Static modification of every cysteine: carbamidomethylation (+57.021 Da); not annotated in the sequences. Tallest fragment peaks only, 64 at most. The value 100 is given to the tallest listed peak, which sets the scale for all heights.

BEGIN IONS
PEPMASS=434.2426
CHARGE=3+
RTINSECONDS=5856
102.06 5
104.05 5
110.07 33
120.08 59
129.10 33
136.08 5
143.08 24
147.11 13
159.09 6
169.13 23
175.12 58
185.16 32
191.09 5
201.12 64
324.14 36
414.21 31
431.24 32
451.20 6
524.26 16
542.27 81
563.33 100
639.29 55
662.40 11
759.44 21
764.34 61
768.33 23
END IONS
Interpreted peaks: 102.06 = E immonium | 120.08 = F immonium | 175.12 = y1 | 414.21 = b4 | 524.26 = b5-H2O | 542.27 = b5 | 563.33 = y4 | 662.40 = y5 | 759.44 = y6
Leading candidate: RAGEQPVFQLR (0.99)
Modifications: none | Elemental formula: C57H93N19O16 | Precursor error: +0.9 ppm | Explained intensity: 46% | Protein match: Outer membrane protein, OmpA family (PP_1087, Q88NW6) | Residues: 61-71 | Order taken from the database: R1-E4, F8-L10

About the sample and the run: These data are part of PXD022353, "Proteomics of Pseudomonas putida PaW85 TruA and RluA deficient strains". Biological source: Pseudomonas putida KT2440. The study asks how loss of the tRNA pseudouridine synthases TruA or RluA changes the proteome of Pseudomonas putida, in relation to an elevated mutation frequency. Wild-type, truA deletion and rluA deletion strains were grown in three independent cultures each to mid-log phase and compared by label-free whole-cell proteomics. Experimental condition: strain: PaW85 (KT2440 isogenic); material: whole cells; genotype: rluA deletion; medium: M9 glucose + casamino acids; time: mid-log phase. The enzyme used for digestion was trypsin. MS instrument: LTQ Orbitrap XL.